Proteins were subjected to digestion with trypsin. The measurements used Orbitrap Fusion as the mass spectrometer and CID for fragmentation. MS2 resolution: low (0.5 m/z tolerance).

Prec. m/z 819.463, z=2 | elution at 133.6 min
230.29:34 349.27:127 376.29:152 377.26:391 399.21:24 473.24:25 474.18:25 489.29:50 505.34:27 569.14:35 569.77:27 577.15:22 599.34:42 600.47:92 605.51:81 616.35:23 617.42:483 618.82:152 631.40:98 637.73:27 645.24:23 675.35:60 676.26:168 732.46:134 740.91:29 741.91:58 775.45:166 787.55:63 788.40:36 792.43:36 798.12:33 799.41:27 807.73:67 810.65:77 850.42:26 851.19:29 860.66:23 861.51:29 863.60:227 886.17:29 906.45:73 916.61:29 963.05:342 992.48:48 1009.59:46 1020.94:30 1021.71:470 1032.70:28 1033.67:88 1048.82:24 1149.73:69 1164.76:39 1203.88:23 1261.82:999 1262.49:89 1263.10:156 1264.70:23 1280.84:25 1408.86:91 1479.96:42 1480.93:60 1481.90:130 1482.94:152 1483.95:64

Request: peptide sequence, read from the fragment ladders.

The neutral mass of the precursor (m/z 819.463, 2+) is 1636.911 Da.

y series, C-terminal end first, starting from the mass of water plus a proton (19.018):
y1 376.29: +357.27 = K(+229.16)
y2 489.29: +113.00 = L/I
y3 617.42: +128.13 = Q
y4 732.46: +115.04 = D
y5 863.60: +131.14 = M
y7 1033.67: +170.07 = a gap that could be A + V, or G + L/I
y8 1164.76: +131.09 = M
y9 1261.82: +97.06 = P
Intact peptide (MH+) less the final y ion: 376.10 = F with the terminal +229.16

b series (read from the N-terminus; start 1.007, a proton):
b1 377.26: +376.25 = F with the terminal +229.16
b3 605.51: +228.25 = a gap that could be D + L/I, or E + V, or M + P, or N + N
b4 676.26: +70.75 = A
b5 775.45: +99.19 = V
b6 906.45: +131.00 = M
b7 1021.71: +115.26 = D
b8 1149.73: +128.02 = Q
b9 1262.49: +112.76 = L/I
From the end of the b ladder to the whole peptide (MH+, less water): 357.42 = K(+229.16)

(tmt)-FPMAVMDQLK(tmt) is the matched peptide, and its calculated mass is 1636.909 Da. The masses do not tell L from I, so that choice is not read from the ladders.

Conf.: 0.99
Interpreted peaks:
a1 349.27
y1 376.29
b1 377.26
y2 489.29
y3-NH3 600.47
b3 605.51
y3 617.42
y9++ 631.40
b4 676.26
y4 732.46
b5 775.45
precursor-H2O++ 810.65
y5 863.60
b6 906.45
b7 1021.71
y7 1033.67
b8 1149.73
y8 1164.76
y9 1261.82
b9 1262.49